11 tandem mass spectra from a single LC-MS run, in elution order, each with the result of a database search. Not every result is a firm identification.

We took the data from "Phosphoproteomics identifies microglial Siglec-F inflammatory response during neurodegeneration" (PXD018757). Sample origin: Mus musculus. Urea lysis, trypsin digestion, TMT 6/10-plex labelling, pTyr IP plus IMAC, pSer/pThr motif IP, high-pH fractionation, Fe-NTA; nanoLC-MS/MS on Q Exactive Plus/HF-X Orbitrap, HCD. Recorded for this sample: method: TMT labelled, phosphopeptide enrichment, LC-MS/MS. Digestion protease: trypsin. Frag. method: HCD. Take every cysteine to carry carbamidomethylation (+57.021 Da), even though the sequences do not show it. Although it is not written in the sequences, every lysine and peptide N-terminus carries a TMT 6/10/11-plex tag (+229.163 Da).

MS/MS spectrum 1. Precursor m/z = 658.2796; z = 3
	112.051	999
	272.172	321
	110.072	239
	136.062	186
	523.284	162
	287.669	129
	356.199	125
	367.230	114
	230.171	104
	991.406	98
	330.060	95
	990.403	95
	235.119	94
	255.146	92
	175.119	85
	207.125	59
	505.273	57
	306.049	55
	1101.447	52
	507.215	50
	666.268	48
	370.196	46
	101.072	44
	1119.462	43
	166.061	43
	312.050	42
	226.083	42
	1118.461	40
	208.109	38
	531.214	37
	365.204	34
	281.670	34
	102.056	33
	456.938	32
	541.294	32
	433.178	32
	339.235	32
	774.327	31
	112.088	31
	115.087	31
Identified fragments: 175.119 [y1]; 272.172 [y2]; 774.327 [y6]; 990.403 [y8]; 1118.461 [y9]; 367.230 [b1]; 255.146 [y2-NH3]; 523.284 [b3-H3PO4]; 339.235 [a1]; 101.072 [Imm-Q]; 102.056 [Imm-E]; 110.072 [Imm-H]; 112.088 [Imm-R-NH3]; 230.171 [intact tag]; 991.406 [y8 M+1]; 1119.462 [y9 M+1]
Likeliest peptide: HSS(+79.97)PHQSEDEEEPR
How sure: likely, 80%
Other candidates: HS(+79.97)SPHQSEDEEEPR [long shot, 20%]
Species: Mus musculus
Measured neutral mass: 1971.817 Da

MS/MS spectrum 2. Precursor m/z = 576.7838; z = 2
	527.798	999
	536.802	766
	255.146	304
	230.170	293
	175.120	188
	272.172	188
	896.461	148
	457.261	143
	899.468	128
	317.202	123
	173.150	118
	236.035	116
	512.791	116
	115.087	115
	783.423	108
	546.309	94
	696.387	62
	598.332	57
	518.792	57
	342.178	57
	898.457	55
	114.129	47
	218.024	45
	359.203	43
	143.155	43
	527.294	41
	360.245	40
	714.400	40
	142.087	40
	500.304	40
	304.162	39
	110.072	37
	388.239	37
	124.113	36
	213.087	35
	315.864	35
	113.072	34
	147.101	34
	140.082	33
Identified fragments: 175.120 [y1]; 272.172 [y2]; 359.203 [y3]; 527.294 [y5]; 598.332 [y6]; 317.202 [b1]; 388.239 [b2]; 255.146 [y2-NH3]; 342.178 [y3-NH3]; 457.261 [b3-H3PO4]; 696.387 [b6-H3PO4]; 783.423 [b7-H3PO4]; 360.245 [a2]; 527.798 [p-H3PO4^2]; 230.170 [intact tag]
Likeliest peptide: SAS(+79.97)APASPR
How sure: near certain, 99%
Mods: phosphorylation on S3
Molecular formula: C42[13C]4H79N13[15N]O18P
Monoisotopic mass: 1151.5539 Da
Matched intensity: 54%
Backbone bonds with an ion: 7 of 8
Species: Mus musculus
Measured neutral mass: 1151.553 Da
Order not fixed by the main ion series: P5-A6

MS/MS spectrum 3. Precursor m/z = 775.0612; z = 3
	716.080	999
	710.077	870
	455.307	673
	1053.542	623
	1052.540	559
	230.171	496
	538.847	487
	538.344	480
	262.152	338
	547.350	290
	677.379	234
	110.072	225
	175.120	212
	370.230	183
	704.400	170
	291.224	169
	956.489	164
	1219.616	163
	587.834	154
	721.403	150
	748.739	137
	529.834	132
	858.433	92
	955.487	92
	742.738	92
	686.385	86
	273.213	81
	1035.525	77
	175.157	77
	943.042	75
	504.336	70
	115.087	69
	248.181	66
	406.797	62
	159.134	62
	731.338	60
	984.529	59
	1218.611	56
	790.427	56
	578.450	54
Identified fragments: 175.120 [y1]; 262.152 [y2]; 858.433 [y8]; 955.487 [y9]; 1052.540 [y10]; 1218.611 [y12-H3PO4]; 455.307 [b4-H3PO4^2]; 230.171 [intact tag]; 1053.542 [y10 M+1]
Likeliest peptide: RKPS(+79.97)PS(+79.97)PPPPTATESR
How sure: very likely, 90%
Mods: phosphorylation on S4 and phosphorylation on S6
Molecular formula: C89[13C]8H163N25[15N]2O34P2
Monoisotopic mass: 2322.1540 Da
Matched intensity: 34%
Backbone bonds with an ion: 5 of 15
Species: Mus musculus
Measured neutral mass: 2322.162 Da
Order not fixed by the main ion series: R1-S6, P9-E14

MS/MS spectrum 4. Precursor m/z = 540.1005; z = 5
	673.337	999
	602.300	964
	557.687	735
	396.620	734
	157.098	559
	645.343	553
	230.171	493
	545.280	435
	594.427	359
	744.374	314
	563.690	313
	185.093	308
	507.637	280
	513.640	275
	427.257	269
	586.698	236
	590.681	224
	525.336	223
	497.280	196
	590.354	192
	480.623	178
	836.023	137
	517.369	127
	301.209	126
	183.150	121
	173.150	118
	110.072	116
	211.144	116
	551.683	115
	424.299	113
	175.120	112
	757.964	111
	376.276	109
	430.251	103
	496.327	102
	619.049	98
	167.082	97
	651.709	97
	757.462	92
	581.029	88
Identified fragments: 376.276 [y1]; 594.427 [y4^2]; 396.620 [y4^3]; 651.709 [y11^3]; 301.209 [b1]; 430.251 [b2]; 545.280 [b3]; 602.300 [b4]; 673.337 [b5]; 744.374 [b6]; 836.023 [y9-H3PO4^2]; 645.343 [a5]; 157.098 [int(PS-CO)]; 167.082 [int(PS-H2O)]; 185.093 [int(PS)]; 230.171 [intact tag]
Likeliest peptide: AEDGAAPSPSSET(+79.97)PKKK
How sure: toss-up, 50%
Other candidates: AEDGAAPSPS(+79.97)SETPKKK [long shot, 20%]; AEDGAAPSPSS(+79.97)ETPKKK [long shot, 20%]; AEDGAAPS(+79.97)PSSETPKKK [long shot, 15%]
Species: Mus musculus
Measured neutral mass: 2695.466 Da

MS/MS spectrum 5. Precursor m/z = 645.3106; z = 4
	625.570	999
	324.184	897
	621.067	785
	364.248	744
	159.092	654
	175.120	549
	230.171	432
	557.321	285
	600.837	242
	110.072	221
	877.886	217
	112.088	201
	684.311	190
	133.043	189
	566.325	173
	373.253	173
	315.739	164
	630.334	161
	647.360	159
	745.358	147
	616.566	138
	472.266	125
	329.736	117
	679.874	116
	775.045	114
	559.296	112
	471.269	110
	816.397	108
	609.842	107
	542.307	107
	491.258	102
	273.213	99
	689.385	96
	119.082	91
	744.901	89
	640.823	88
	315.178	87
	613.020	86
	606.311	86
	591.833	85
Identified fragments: 175.120 [y1]; 647.360 [y6]; 324.184 [y6^2]; 684.311 [y12^2]; 329.736 [b2^2]; 606.311 [b7^2]; 472.266 [y4-NH3]; 559.296 [y5-NH3]; 630.334 [y6-NH3]; 315.178 [y6-H2O^2]; 745.358 [y7-NH3]; 816.397 [y8-NH3]; 364.248 [b3-H3PO4^2]; 557.321 [b7-H3PO4^2]; 600.837 [b8-H3PO4^2]; 640.823 [b8-H2O^2]; 273.213 [a1]; 112.088 [Imm-R-NH3]; 133.043 [Imm-C(cam)]; 159.092 [Imm-W]; 230.171 [intact tag]
Likeliest peptide: AKS(+79.97)PSSDSWTCADASTGRR
How sure: toss-up, 60%
Other candidates: AKSPSS(+79.97)DSWTCADASTGRR [long shot, 15%]; AKSPS(+79.97)SDSWTCADASTGRR [long shot, 10%]
Species: Mus musculus
Measured neutral mass: 2577.213 Da

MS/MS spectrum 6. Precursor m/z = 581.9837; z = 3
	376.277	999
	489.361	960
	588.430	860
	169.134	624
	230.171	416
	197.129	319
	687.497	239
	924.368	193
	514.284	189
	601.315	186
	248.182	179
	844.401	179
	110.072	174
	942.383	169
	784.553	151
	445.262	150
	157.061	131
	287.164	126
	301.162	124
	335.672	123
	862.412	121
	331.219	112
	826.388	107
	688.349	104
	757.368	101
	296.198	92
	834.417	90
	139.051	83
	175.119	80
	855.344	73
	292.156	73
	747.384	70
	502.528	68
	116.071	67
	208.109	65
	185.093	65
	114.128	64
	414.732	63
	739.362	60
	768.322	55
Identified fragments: 376.277 [y1]; 489.361 [y2]; 588.430 [y3]; 687.497 [y4]; 784.553 [y5]; 331.219 [b1]; 445.262 [b2]; 514.284 [b3-H3PO4]; 601.315 [b4-H3PO4]; 688.349 [b5-H3PO4]; 768.322 [b5-H2O]; 855.344 [b6-H2O]; 862.412 [b7-H3PO4]; 942.383 [b7-H2O]; 169.134 [int(PV-CO)]; 185.093 [int(SP)]; 197.129 [int(PV)]; 296.198 [int(PVV)]; 230.171 [intact tag]
Likeliest peptide: TNS(+79.97)SSSSPVVLK
How sure: very likely, 85%
Other candidates: TNSS(+79.97)SSSPVVLK [long shot, 10%]
Mods: phosphorylation on S3
Molecular formula: C66[13C]8H129N16[15N]2O27P
Monoisotopic mass: 1742.9221 Da
Matched intensity: 73%
Backbone bonds with an ion: 7 of 11
Species: Mus musculus
Measured neutral mass: 1742.929 Da
Order not fixed by the main ion series: S3-S7

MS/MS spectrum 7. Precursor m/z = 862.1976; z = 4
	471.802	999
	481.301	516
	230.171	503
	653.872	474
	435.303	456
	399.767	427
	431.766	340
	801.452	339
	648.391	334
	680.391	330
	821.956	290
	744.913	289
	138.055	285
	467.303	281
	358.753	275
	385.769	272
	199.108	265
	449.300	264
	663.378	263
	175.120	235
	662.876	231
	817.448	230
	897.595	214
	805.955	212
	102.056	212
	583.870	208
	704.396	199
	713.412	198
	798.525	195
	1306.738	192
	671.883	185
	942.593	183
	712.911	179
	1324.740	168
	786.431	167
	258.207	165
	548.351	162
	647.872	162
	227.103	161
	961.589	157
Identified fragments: 175.120 [y1]; 358.753 [y4^2]; 942.593 [y6]; 471.802 [y6^2]; 431.766 [b3^2]; 961.589 [b4]; 481.301 [b4^2]; 680.391 [b8^2]; 744.913 [b9^2]; 1324.740 [y10-H3PO4]; 662.876 [y10-H3PO4^2]; 798.525 [b3-CH4SO]; 897.595 [b4-CH4SO]; 671.883 [b8-NH3^2]; 102.056 [Imm-E]; 230.171 [intact tag]; 663.378 [y10-H3PO4^2 M+1]
Likeliest peptide: KM(+15.99)QVPTAEEM(+15.99)SSLTPESS(+79.97)PELAKR
How sure: likely, 75%
Other candidates: KM(+15.99)QVPTAEEM(+15.99)SSLTPES(+79.97)SPELAKR [long shot, 10%]
Species: Mus musculus
Measured neutral mass: 3444.761 Da

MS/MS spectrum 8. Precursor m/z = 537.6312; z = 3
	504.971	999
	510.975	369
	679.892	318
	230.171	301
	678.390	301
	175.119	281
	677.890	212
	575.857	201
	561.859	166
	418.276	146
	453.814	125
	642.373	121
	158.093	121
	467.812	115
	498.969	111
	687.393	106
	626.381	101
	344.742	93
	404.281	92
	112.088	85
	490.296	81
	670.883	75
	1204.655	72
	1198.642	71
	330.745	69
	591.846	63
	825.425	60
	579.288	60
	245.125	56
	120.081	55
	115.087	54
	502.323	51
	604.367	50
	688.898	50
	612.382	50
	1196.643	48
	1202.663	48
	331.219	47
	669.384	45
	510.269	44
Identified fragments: 175.119 [y1]; 510.269 [y4]; 331.219 [b1]; 344.742 [b2^2]; 418.276 [b3^2]; 467.812 [b4^2]; 158.093 [y1-NH3]; 245.125 [y2-NH3]; 579.288 [y5-H3PO4]; 825.425 [y7-H3PO4]; 591.846 [y8-H3PO4^2]; 502.323 [b5-H3PO4^2]; 575.857 [b6-H3PO4^2]; 626.381 [b7-H3PO4^2]; 504.971 [p-H3PO4^3]; 112.088 [Imm-R-NH3]; 120.081 [Imm-F]; 230.171 [intact tag]
Likeliest peptide: TKFVS(+79.97)FTSR
How sure: near certain, 99%
Mods: phosphorylation on S5
Molecular formula: C65[13C]8H118N15[15N]2O21P
Monoisotopic mass: 1609.8635 Da
Matched intensity: 52%
Backbone bonds with an ion: 6 of 8
Species: Mus musculus
Measured neutral mass: 1609.872 Da
Order not fixed by the main ion series: F6-S8

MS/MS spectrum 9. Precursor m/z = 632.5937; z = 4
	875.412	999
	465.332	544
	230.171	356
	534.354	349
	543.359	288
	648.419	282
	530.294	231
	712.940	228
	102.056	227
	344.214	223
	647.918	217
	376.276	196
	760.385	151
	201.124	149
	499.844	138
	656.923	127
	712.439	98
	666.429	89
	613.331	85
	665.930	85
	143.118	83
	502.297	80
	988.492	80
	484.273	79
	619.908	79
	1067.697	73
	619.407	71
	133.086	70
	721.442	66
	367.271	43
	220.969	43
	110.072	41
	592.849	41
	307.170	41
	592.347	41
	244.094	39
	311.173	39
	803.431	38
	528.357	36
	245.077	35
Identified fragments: 376.276 [y1]; 367.271 [y2^2]; 465.332 [y4^2]; 592.347 [y6^2]; 344.214 [b1]; 530.294 [b2]; 760.385 [b4]; 875.412 [b5]; 988.492 [b6]; 499.844 [y5-H3PO4^2]; 543.359 [y6-H3PO4^2]; 656.923 [y9-H3PO4^2]; 721.442 [y10-H3PO4^2]; 613.331 [b3-H2O]; 502.297 [a2]; 201.124 [int(IS)]; 244.094 [int(EGG)]; 245.077 [int(ED)]; 102.056 [Imm-E]; 230.171 [intact tag]; 592.849 [y6^2 M+1]
Likeliest peptide: NWTEDIEGGISS(+79.97)PVKK
How sure: near certain, 98%
Mods: phosphorylation on S12
Molecular formula: C101[13C]12H183N23[15N]3O36P
Monoisotopic mass: 2526.3340 Da
Matched intensity: 67%
Backbone bonds with an ion: 9 of 15
Species: Mus musculus
Measured neutral mass: 2526.346 Da
Order not fixed by the main ion series: T3-E4, E7-I10, S11-S12, P13-V14

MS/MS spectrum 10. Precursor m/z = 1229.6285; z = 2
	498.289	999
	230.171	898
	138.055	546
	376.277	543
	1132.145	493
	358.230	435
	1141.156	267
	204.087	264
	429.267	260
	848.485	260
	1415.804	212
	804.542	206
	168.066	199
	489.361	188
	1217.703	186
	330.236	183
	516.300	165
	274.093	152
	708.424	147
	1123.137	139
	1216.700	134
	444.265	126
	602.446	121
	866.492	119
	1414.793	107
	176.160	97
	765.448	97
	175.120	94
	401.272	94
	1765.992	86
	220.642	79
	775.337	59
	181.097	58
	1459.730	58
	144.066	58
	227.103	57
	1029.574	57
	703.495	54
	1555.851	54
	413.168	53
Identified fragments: 376.277 [y1]; 489.361 [y2]; 602.446 [y3]; 703.495 [y4]; 804.542 [y5]; 1216.700 [y9]; 1414.793 [y11]; 358.230 [b1]; 429.267 [b2]; 498.289 [b3-H3PO4]; 708.424 [b5-H3PO4]; 765.448 [b6-H3PO4]; 330.236 [a1]; 401.272 [a2]; 227.103 [int(PE)]; 413.168 [int(PEAD)]; 230.171 [intact tag]; 1217.703 [y9 M+1]
Likeliest peptide: QAS(+79.97)PLGT(+79.97)PTPEADTTLLK
How sure: toss-up, 50%
Other candidates: QAS(+79.97)PLGTPT(+79.97)PEADTTLLK [toss-up, 40%]; QASPLGT(+79.97)PT(+79.97)PEADTTLLK [long shot, 10%]
Species: Mus musculus
Measured neutral mass: 2457.242 Da

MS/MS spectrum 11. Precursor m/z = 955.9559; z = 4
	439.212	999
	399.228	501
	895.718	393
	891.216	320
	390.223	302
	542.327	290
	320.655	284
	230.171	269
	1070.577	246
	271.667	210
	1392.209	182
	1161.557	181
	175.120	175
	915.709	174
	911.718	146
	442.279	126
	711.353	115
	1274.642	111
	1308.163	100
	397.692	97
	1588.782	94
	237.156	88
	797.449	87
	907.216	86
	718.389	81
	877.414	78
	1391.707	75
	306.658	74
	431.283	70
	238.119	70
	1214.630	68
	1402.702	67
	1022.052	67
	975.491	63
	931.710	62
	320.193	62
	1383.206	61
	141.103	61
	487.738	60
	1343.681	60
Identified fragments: 175.120 [y1]; 237.156 [b2^2]; 320.655 [b3^2]; 397.692 [b5^2]; 442.279 [y4-CH4SO]; 718.389 [y6-CH4SO]; 975.491 [y8-CH4SO]; 1161.557 [y10-CH4SO]; 1274.642 [y11-CH4SO]; 1402.702 [y12-CH4SO]; 1588.782 [y13-CH4SO]; 542.327 [b3-H3PO4]; 271.667 [b3-H3PO4^2]; 320.193 [b4-H3PO4^2]; 797.449 [b6-H3PO4]; 877.414 [b6-H2O]; 399.228 [b6-H3PO4^2]; 439.212 [b6-H2O^2]; 487.738 [b7-H2O^2]; 230.171 [intact tag]
Likeliest peptide: SRS(+79.97)PGTPAGEGSGS(+79.97)PPKWQIGEQEFEALM(+15.99)R
How sure: long shot, 25%
Other candidates: SRS(+79.97)PGT(+79.97)PAGEGSGSPPKWQIGEQEFEALM(+15.99)R [long shot, 25%]; SRS(+79.97)PGTPAGEGS(+79.97)GSPPKWQIGEQEFEALM(+15.99)R [long shot, 5%]
Measured neutral mass: 3819.794 Da